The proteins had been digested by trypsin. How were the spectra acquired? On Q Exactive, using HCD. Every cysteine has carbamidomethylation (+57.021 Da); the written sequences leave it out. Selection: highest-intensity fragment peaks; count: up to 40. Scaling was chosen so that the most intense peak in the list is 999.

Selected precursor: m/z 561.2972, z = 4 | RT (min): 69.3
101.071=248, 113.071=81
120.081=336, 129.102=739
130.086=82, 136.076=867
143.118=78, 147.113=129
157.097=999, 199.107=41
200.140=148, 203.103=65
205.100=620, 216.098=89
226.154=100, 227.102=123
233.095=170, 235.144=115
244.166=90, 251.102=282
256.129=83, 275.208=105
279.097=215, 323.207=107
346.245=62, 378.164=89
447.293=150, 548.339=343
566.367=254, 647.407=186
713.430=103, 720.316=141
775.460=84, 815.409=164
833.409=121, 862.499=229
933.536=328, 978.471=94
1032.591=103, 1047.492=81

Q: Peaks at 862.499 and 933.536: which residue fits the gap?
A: The match is alanine (A): gap 71.037, residue mass 71.037.

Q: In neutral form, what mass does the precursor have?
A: It comes to 2241.160 Da, via (m/z − 1.00728) × 4.

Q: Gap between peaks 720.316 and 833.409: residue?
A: The spacing comes out at 113.093. That corresponds to leucine or isoleucine (L/I), residue mass 113.084.

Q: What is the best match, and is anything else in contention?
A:
  TMTEKEIVDYVASQVTTAKK [0.99]

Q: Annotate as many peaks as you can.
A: 147.11 = y1, 275.21 = y2, 346.25 = y3, 447.29 = y4, 548.34 = y5, 647.41 = y6, 775.46 = y7, 862.50 = y8, 933.54 = y9, 1032.59 = y10, 233.10 = b2, 720.32 = b6, 833.41 = b7, 1047.49 = b9, 129.10 = y1-H2O, 130.09 = y1-NH3, 205.10 = a2, 200.14 = internal-AK, 203.10 = internal-TT, 216.10 = internal-SQ, 251.10 = internal-DY-CO, 279.10 = internal-DY, 378.16 = internal-VDY, 101.07 = imm(Q), 136.08 = imm(Y)

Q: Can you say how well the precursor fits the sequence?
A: The computed m/z is 561.2963; the error is therefore +1.5 ppm.

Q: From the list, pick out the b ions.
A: b2, b6, b7 and b9.

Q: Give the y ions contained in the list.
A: y1, y2, y3, y4, y5, y6, y7, y8, y9 and y10.

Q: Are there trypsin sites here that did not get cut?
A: 2 (after K5 and K19).